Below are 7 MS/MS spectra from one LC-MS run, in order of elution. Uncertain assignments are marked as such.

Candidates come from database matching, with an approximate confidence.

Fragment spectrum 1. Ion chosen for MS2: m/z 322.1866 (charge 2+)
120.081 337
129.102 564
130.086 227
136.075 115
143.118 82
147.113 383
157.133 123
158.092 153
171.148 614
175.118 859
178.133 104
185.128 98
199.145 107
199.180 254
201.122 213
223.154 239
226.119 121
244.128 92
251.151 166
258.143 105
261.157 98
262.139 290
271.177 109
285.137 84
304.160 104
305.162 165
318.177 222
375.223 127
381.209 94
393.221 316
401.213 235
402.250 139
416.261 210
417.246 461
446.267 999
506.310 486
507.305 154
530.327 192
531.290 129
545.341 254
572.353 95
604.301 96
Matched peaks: none
Call: no peptide assigned
Precursor neutral mass: 642.359 Da

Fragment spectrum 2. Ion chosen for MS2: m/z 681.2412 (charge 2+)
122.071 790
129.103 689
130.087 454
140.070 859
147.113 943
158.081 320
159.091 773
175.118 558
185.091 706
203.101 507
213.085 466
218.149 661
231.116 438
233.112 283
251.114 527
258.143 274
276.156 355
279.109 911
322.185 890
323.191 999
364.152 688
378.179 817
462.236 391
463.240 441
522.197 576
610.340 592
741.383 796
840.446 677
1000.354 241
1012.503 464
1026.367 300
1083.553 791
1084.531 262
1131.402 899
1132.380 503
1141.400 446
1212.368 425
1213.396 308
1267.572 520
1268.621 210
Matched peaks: none
Call: not identified
Precursor neutral mass: 1360.468 Da

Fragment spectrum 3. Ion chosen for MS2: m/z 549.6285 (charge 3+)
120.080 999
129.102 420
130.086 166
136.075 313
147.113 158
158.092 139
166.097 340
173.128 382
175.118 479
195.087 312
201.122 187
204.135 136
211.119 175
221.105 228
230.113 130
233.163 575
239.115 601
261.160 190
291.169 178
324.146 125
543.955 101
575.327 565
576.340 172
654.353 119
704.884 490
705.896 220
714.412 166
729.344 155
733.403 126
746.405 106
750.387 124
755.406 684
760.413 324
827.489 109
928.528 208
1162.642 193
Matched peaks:
- 175.118: y1 +R
- 575.327: y5
- 654.353: y11++
- 704.884: y12++ +T
- 755.406: y13++ +T
- 239.115: b2 +HT
- 158.092: y1-NH3
- 714.412: y6-NH3
- 827.489: y7-NH3
- 928.528: y8-NH3
- 1162.642: y10-NH3
- 746.405: y13-H2O++
- 221.105: b2-H2O
- 211.119: a2
- 543.955: prec-NH3+++
- 230.113: int(TQ)
- 120.080: immonium F
Call: HTTQSFTLRPVGFR 90%
Precursor neutral mass: 1645.864 Da

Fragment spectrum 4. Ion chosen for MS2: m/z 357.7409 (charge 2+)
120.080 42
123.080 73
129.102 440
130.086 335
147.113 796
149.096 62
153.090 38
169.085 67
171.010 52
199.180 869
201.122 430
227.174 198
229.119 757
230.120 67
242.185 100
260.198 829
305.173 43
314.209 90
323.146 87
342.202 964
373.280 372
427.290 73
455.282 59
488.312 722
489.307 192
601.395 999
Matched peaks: none
Call: no confident match
Precursor neutral mass: 713.467 Da

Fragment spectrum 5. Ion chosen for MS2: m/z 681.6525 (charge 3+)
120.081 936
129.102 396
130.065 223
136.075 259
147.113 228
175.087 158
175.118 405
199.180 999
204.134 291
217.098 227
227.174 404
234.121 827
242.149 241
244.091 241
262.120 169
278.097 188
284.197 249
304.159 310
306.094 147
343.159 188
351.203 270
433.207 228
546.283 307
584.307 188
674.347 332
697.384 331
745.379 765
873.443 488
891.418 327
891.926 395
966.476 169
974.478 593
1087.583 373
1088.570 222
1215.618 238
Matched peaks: none
Call: none found
Precursor neutral mass: 2041.936 Da

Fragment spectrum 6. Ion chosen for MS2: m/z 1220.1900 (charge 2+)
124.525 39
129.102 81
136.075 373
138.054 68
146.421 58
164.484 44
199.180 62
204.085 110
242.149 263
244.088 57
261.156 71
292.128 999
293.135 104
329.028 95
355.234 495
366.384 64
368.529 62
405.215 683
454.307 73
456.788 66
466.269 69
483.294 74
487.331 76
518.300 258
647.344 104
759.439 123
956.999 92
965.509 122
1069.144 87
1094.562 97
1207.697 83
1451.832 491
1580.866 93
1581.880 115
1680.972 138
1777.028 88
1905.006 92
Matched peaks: none
Call: unknown
Precursor neutral mass: 2438.365 Da

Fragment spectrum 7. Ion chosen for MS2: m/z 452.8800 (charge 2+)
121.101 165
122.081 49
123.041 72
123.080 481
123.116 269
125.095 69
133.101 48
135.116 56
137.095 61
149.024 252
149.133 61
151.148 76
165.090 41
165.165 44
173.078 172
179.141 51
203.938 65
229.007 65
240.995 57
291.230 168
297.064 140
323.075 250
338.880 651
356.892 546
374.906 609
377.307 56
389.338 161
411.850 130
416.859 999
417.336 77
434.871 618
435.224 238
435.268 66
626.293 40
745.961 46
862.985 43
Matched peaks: none
Call: no reliable match
Precursor neutral mass: 903.745 Da

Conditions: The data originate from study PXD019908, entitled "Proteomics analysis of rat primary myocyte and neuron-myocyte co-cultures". Sample origin: Rattus norvegicus. The study asks how sympathetic neurons affect cardiomyocyte network dynamics and conduction, using neonatal rat cardiomyocyte monocultures and sympathetic stellate neuron–cardiomyocyte co-cultures. Label-free proteomics compared co-cultures with myocyte monocultures. Only the co-culture runs are in this set. The proteins were cleaved with trypsin. Acquired on Q Exactive.